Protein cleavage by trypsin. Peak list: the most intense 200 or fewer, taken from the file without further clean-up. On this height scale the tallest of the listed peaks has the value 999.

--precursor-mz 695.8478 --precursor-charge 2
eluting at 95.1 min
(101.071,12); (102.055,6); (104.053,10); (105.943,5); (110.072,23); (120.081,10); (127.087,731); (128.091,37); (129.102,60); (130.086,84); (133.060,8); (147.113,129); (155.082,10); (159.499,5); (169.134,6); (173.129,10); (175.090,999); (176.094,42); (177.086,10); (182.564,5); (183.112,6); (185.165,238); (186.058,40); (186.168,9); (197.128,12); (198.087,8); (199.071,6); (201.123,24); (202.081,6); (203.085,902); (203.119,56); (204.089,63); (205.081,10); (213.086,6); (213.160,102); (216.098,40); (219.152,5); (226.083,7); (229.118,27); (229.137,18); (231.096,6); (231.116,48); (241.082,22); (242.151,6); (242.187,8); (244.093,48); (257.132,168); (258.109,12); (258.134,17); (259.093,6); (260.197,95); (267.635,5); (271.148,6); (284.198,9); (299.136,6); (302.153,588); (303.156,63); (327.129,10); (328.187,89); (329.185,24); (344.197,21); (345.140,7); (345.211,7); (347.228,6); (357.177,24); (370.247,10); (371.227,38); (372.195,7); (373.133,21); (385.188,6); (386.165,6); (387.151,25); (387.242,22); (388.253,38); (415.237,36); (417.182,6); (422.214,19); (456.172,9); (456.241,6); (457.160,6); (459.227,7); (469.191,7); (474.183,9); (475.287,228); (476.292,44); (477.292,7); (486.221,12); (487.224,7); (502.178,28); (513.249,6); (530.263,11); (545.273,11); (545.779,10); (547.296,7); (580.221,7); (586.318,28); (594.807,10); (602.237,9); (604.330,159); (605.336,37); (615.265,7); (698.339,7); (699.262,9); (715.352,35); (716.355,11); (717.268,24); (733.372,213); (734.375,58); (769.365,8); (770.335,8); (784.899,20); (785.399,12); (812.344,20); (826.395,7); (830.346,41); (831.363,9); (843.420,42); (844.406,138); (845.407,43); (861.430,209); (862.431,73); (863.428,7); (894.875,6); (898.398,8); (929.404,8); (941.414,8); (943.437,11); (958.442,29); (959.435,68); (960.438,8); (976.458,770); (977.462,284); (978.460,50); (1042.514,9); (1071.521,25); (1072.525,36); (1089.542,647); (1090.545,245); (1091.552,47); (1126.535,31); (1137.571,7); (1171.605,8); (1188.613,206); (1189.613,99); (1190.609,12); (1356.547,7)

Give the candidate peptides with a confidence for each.
AMVLDQEESQLK
Estimated probability: 99%

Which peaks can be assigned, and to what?
147.11 (y1+), 260.20 (y2+), 388.25 (y3+), 475.29 (y4+), 604.33 (y5+), 733.37 (y6+), 861.43 (y7+), 976.46 (y8+), 1089.54 (y9+), 545.27 (y9++), 1188.61 (y10+), 594.81 (y10++), 203.09 (b2+), 302.15 (b3+), 415.24 (b4+), 530.26 (b5+), 129.10 (y1-H2O+), 130.09 (y1-NH3+), 242.19 (y2-H2O+), 370.25 (y3-H2O+), 371.23 (y3-NH3+), 586.32 (y5-H2O+), 843.42 (y7-H2O+), 844.41 (y7-NH3+), 422.21 (y7-H2O++), 958.44 (y8-H2O+), 959.44 (y8-NH3+), 1072.53 (y9-NH3+), 770.34 (b7-NH3+), 898.40 (b8-H2O+), 175.09 (a2+), 387.24 (a4+), 185.17 (int. VL-CO), 198.09 (int. SQ-H2O), 201.12 (int. LD-CO), 203.12 (int. MV-CO), 213.16 (int. VL), 216.10 (int. SQ), 229.12 (int. LD), 231.10 (int. EE-CO), 231.12 (int. MV), 241.08 (int. EE-H2O), 242.15 (int. QL), 244.09 (int. DQ), 258.11 (int. QE), 259.09 (int. EE), 327.13 (int. ESQ-H2O), 328.19 (int. VLD), 329.19 (int. SQL), 344.20 (int. MVL), 345.14 (int. ESQ), 357.18 (int. LDQ), 373.13 (int. DQE), 387.15 (int. QEE), 459.23 (int. MVLD), 474.18 (int. QEES), 486.22 (int. LDQE), 502.18 (int. DQEE), 101.07 (immonium Q), 102.06 (immonium E), 104.05 (immonium M), 176.09 (a2+ isotope), 186.17 (int. VL-CO isotope), 204.09 (b2+ isotope), 303.16 (b3+ isotope), 476.29 (y4+ isotope), 477.29 (y4+ 2nd isotope), 487.22 (int. LDQE isotope), 545.78 (y9++ isotope), 605.34 (y5+ isotope), 734.38 (y6+ isotope), 845.41 (y7-NH3+ isotope), 862.43 (y7+ isotope), 863.43 (y7+ 2nd isotope), 960.44 (y8-NH3+ isotope), 977.46 (y8+ isotope), 978.46 (y8+ 2nd isotope), 1090.55 (y9+ isotope), 1091.55 (y9+ 2nd isotope), 1189.61 (y10+ isotope), 1190.61 (y10+ 2nd isotope)